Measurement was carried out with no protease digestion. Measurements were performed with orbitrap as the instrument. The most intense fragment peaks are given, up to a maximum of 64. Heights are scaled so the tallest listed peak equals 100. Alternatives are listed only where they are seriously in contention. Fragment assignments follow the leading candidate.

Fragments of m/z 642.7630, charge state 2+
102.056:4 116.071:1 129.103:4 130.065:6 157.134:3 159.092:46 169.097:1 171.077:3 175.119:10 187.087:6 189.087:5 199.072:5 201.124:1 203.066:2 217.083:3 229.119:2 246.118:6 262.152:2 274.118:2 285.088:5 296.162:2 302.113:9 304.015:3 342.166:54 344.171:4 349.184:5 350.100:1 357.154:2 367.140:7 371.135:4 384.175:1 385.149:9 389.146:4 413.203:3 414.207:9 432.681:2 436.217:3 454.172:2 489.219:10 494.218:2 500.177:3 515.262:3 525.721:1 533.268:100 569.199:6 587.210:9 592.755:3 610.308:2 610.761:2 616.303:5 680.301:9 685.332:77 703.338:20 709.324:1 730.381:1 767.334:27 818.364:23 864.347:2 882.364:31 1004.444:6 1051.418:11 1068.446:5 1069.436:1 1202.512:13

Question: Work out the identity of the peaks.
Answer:
175.119  y1
262.152  y2
349.184  y3
436.217  y4
533.268  y5
680.301  y6
767.334  y7
384.175  y7 2+
882.364  y8
1068.446  y9
217.083  b2
515.262  y5-H2O
616.303  y6-CH4SO
703.338  y7-CH4SO
818.364  y8-CH4SO
864.347  y8-H2O
432.681  y8-H2O 2+
1004.444  y9-CH4SO
1051.418  y9-NH3
525.721  y9-H2O 2+
199.072  b2-H2O
385.149  b3-H2O
500.177  b4-H2O
587.210  b5-H2O
102.056  a1
189.087  a2
610.761  parent-CH4SO 2+
203.066  int DS
274.118  int SW
302.113  int WD
350.100  int DSM(+15.99)
371.135  int SWD-H2O
389.146  int SWD
159.092  W immonium

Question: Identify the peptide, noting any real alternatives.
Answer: ESWDSM(+15.99)PSSSR (prob. 0.99)